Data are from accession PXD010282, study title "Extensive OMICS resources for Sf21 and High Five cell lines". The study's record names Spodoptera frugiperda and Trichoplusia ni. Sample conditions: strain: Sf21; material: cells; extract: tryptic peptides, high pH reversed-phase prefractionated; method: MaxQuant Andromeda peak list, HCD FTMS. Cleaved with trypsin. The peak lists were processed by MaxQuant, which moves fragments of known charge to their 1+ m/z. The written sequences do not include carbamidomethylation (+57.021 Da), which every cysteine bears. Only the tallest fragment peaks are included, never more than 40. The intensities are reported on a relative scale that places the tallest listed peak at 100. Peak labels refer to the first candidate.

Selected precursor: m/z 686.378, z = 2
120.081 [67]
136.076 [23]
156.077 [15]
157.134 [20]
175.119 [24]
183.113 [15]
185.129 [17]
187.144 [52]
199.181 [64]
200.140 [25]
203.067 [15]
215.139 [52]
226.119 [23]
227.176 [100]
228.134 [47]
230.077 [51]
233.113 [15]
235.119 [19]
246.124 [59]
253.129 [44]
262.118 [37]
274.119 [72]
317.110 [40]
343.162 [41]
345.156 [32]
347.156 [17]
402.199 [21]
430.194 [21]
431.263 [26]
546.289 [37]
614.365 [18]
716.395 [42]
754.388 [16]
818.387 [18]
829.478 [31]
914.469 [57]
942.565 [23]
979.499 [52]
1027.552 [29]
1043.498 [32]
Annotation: y4 (431.263), y5 +D (546.289), y7 +GL (716.395), y8 +L (829.478), y9 +L (942.565), b2 +SD (203.067), b3 +N (317.110), b4 +I (430.194), a4 (402.199)
Suggested sequence: SDNILLGLDGQVK
Estimated confidence: very high, 99%
Other candidates: -
Modifications: none
Monoisotopic mass: 1370.7405 Da
Share of listed intensity explained: 18%
Bonds covered: 7 of 12
Neutral mass: 1370.741 Da
Residues whose order the peaks leave open: S1-D2, G7-L8, G10-K13